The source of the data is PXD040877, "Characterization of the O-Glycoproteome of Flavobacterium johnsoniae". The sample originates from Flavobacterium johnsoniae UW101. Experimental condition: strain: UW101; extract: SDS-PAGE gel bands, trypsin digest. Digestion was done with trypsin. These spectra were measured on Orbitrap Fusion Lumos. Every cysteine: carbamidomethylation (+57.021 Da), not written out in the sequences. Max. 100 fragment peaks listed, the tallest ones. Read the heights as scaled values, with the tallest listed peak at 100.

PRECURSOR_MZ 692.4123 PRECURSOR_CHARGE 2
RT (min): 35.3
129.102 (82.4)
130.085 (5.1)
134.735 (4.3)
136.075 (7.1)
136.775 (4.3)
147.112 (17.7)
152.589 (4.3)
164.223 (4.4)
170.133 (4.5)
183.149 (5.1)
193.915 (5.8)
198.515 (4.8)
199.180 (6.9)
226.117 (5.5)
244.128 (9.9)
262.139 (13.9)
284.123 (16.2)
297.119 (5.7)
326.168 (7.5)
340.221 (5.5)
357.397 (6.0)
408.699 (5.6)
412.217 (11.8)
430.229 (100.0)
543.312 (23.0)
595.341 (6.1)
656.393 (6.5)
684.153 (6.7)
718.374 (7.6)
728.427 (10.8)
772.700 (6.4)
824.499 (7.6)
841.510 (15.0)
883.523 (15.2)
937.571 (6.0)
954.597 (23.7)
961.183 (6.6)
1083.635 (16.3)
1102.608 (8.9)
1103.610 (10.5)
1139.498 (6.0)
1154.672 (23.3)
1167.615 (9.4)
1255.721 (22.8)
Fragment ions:
* 147.112 = y1 +K
* 262.139 = y2 +D
* 430.229 = y4 +PA
* 543.312 = y5 +L
* 656.393 = y6 +L
* 883.523 = y8 +NL
* 1083.635 = y10 +SL
* 1154.672 = y11 +A
* 1255.721 = y12 +T
* 728.427 = b7
* 841.510 = b8 +L
* 954.597 = b9 +L
* 129.102 = y1-H2O
* 130.085 = y1-NH3
* 244.128 = y2-H2O
* 412.217 = y4-H2O
* 937.571 = b9-NH3
* 284.123 = int PAD
Possible identities:
* KTASLNLLLPADK 99%
Calculated mass: 1382.8133 Da
Error: -2.4 ppm
Intensity explained: 72%
Cleavages seen: 9 of 12
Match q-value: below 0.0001
Precursor neutral mass: 1382.810 Da